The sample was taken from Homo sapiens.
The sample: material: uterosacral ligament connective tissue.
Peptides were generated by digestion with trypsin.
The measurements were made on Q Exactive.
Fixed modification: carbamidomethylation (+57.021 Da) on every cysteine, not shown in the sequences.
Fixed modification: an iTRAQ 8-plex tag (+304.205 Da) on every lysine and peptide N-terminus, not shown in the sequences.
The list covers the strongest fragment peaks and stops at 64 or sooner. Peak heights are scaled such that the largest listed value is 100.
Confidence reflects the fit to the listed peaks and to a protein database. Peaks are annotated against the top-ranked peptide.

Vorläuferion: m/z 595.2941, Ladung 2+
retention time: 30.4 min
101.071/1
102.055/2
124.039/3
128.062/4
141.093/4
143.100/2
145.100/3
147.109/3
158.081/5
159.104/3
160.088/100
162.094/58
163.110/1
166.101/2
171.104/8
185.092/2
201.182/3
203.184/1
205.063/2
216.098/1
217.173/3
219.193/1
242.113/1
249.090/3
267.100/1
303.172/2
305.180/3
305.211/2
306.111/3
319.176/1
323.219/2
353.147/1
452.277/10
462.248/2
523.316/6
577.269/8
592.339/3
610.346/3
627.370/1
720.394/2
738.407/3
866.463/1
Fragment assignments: 267.100 = y2+ +M[Oxidation]T | 452.277 = b1+ +F | 523.316 = b2+ +A | 610.346 = b3+ +S | 738.407 = b4+ +Q | 866.463 = b5+ +Q | 102.055 = y1-H2O+ | 249.090 = y2-H2O+ | 306.111 = y3-H2O+ | 592.339 = b3-H2O+ | 720.394 = b4-H2O+ | 101.071 = immonium Q | 305.211 = whole tag
Best match: FASQQGM[Oxidation]T
Certainty: 90%
Competing matches: none
Elemental formula: C43[13C]7H80N13[15N]O17S; Calculated monoisotopic mass: 1188.5752 Da; Intensity explained: 15%; Peptide ends: one end was not made by the enzyme; Order not fixed by the main ion series: M7-T8